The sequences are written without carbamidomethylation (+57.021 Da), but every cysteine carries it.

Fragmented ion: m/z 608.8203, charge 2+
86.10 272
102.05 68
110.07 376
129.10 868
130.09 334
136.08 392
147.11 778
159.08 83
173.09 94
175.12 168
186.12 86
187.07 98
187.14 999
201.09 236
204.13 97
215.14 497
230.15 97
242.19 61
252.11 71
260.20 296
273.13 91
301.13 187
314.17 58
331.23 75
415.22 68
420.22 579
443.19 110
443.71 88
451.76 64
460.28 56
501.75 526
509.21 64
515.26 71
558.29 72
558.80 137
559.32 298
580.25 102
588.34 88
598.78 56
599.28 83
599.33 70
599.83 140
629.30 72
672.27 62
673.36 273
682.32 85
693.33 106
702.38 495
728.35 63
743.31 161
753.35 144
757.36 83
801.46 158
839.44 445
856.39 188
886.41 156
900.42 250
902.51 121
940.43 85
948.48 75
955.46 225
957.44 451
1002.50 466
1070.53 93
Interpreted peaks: 187.14 is a2, 129.10 is y1-H2O, 147.11 is y1, 420.22 is y7 2+, 501.75 is y8 2+, 215.14 is b2, 702.38 is y6, 1002.50 is y8, 957.44 is b8, 839.44 is y7, 136.08 is immonium Y, 110.07 is immonium H, 130.09 is y1-NH3, 260.20 is y2, 86.10 is immonium L/I, 201.09 is int. EA, 301.13 is int. YH, 886.41 is b7, 443.19 is int. NQEA, 173.09 is int. EA-CO, 1070.53 is b9, 273.13 is int. YH-CO, 588.34 is y5, 443.71 is b7 2+, 757.36 is b6, 331.23 is y3, 558.29 is y9 2+, 629.30 is b5, 515.26 is b4, 252.11 is int. HN, 102.05 is immonium E, 509.21 is int. HNQE, 242.19 is y2-H2O, 314.17 is int. EAI, 460.28 is y4
Best candidate: TLYHNQEAIK
Reliability: secure
PTMs: none
Calculated mass: 1215.6248 Da
Mass error: +1.0 ppm
Bond coverage: 9 of 9
Protein: Tyrosine--tRNA ligase (tyrS, A0A2D3LHY2)
Neutral mass: 1215.626 Da
Order not shown by the fragments: none

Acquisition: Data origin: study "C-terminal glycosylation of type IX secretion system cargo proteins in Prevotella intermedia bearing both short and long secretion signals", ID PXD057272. The sample is from Prevotella intermedia ATCC 25611 = DSM 20706. The sample: strain: ATCC 25611; medium: brain-heart infusion and tryptic soy broth with hemin, vitamin K and cysteine; time: 24 h growth. Digested with trypsin. Acquired on Orbitrap Fusion Lumos.